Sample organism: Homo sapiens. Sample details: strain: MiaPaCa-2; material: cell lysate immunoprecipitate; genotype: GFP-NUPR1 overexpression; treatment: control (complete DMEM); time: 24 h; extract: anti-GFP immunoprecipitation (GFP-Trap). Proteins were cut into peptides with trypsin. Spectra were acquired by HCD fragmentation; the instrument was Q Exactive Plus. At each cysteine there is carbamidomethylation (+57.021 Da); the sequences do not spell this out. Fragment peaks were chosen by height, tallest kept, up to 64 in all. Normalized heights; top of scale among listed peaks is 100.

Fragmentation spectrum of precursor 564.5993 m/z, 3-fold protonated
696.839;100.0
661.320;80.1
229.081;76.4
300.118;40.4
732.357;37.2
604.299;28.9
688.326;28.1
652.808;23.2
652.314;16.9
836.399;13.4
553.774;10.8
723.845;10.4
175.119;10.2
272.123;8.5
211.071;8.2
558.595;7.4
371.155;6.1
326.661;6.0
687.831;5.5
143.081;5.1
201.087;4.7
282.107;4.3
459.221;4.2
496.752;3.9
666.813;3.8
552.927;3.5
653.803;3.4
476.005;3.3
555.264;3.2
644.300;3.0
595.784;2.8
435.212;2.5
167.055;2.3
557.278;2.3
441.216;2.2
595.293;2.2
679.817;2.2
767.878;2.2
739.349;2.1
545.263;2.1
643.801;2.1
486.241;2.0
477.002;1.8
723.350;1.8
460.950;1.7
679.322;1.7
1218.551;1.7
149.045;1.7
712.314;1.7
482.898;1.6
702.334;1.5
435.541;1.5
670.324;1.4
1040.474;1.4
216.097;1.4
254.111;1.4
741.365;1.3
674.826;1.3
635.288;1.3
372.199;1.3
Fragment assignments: 175.12 is y1 +R | 441.22 is y3 +HE | 555.26 is y5 +GG | 652.31 is y6 +P | 326.66 is y6²⁺ | 739.35 is y7 +S | 836.40 is y8 +P | 496.75 is y9²⁺ +R | 553.77 is y10²⁺ +N | 604.30 is y11²⁺ +T | 661.32 is y12²⁺ +N | 696.84 is y13²⁺ +A | 732.36 is y14²⁺ +A | 767.88 is y15²⁺ +A | 229.08 is b2 +(+27.99)-EA | 300.12 is b3 +A | 371.16 is b4 +A | 1040.47 is b10 | 635.29 is y6-NH3 | 545.26 is y10-NH3²⁺ | 595.29 is y11-H2O²⁺ | 595.78 is y11-NH3²⁺ | 652.81 is y12-NH3²⁺ | 687.83 is y13-H2O²⁺ | 688.33 is y13-NH3²⁺ | 723.35 is y14-H2O²⁺ | 723.85 is y14-NH3²⁺ | 211.07 is b2-H2O | 282.11 is b3-H2O | 201.09 is a2 | 272.12 is a3 | 558.60 is precursor-H2O³⁺ | 143.08 is int. AA | 216.10 is int. NT | 372.20 is int. TNR | 486.24 is int. NTNR
Candidate peptides:
* (+27.99)-EAAANTNRPSPGGHER, strong
Modified residues: formylation on the N-terminus
Elemental formula: C67H106N26O26
Calculated monoisotopic mass: 1690.7772 Da
Precursor mass error: -0.6 ppm
Share of listed intensity explained: 91%
Bonds covered: 13 of 15
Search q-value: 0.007
Source protein: Nuclear protein 1 (NUPR1, O60356)
Organism: Homo sapiens
Neutral mass: 1690.776 Da
Order not shown by the fragments: H14-E15